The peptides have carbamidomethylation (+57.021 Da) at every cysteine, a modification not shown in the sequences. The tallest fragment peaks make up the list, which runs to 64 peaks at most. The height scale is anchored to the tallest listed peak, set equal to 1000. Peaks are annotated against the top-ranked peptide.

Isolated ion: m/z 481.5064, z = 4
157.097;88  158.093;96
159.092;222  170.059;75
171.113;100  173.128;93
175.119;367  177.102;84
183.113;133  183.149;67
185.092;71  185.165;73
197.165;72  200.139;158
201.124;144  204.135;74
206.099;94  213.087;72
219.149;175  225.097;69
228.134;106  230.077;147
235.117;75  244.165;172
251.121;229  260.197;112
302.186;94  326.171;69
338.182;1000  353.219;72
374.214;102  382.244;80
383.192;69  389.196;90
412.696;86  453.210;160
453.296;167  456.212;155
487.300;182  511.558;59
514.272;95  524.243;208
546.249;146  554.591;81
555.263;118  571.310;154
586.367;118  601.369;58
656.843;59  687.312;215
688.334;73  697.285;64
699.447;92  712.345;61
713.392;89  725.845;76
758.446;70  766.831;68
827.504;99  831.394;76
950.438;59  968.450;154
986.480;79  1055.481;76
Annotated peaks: b2 at 157.097, y1-NH3 at 158.093, y1 at 175.119, y3 at 374.214, y4 at 487.300, y5 at 586.367, y13 2+ at 656.843, y6 at 699.447, y8 at 827.504
Peptide matches:
* VGIFGHSM(+15.99)GGHGALVLAQR [good]
Chemical formula: C84H135N27O23S
Monoisotopic mass: 1921.9945 Da
Explained intensity: 15%
Backbone bonds with an ion: 8 of 18
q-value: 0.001
Species: Cupriavidus metallidurans
Precursor neutral mass: 1921.996 Da
Residues whose order the peaks leave open: V1-G2, I3-H6, S7-H11, G12-A13, A17-Q18

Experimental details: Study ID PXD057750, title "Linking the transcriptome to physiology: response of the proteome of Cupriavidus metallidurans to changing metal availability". The sample was sourced from Cupriavidus metallidurans CH34. Conditions of this sample: medium: Tris-buffered mineral salt medium with sodium gluconate. Enzymatic digestion was performed using trypsin. These are HCD spectra acquired on Orbitrap Exploris 480.